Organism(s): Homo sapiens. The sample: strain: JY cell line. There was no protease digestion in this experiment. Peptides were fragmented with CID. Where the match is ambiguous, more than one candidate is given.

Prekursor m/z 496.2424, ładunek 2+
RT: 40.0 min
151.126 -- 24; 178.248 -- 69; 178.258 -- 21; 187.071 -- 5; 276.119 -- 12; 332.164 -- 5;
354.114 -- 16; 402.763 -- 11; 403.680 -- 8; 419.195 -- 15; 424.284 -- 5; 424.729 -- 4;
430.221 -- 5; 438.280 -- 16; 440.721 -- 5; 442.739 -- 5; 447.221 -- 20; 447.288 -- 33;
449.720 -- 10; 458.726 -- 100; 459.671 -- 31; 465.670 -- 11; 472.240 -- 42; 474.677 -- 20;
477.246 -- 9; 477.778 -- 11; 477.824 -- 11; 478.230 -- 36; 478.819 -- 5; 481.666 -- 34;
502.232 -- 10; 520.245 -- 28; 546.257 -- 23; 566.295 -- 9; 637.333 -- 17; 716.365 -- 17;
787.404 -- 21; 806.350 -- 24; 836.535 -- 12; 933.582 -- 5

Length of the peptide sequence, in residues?
10 residues.

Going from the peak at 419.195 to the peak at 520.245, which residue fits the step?
Observed 101.050, residue mass 101.048, matched to threonine (T).

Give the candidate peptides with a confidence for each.
AM(ox)LSTPVAEG
Estimated confidence: confident

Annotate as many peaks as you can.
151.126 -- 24 ?; 178.248 -- 69 ?; 178.258 -- 21 ?; 187.071 -- 5 y2-H2O; 276.119 -- 12 y3; 332.164 -- 5 b3;
354.114 -- 16 ?; 402.763 -- 11 ?; 403.680 -- 8 ?; 419.195 -- 15 b4; 424.284 -- 5 ?; 424.729 -- 4 ?;
430.221 -- 5 ?; 438.280 -- 16 ?; 440.721 -- 5 ?; 442.739 -- 5 ?; 447.221 -- 20 ?; 447.288 -- 33 ?;
449.720 -- 10 ?; 458.726 -- 100 ?; 459.671 -- 31 ?; 465.670 -- 11 ?; 472.240 -- 42 y5; 474.677 -- 20 ?;
477.246 -- 9 ?; 477.778 -- 11 ?; 477.824 -- 11 ?; 478.230 -- 36 ?; 478.819 -- 5 ?; 481.666 -- 34 ?;
502.232 -- 10 b5-H2O; 520.245 -- 28 b5; 546.257 -- 23 ?; 566.295 -- 9 ?; 637.333 -- 17 ?; 716.365 -- 17 b7;
787.404 -- 21 b8; 806.350 -- 24 ?; 836.535 -- 12 ?; 933.582 -- 5 ?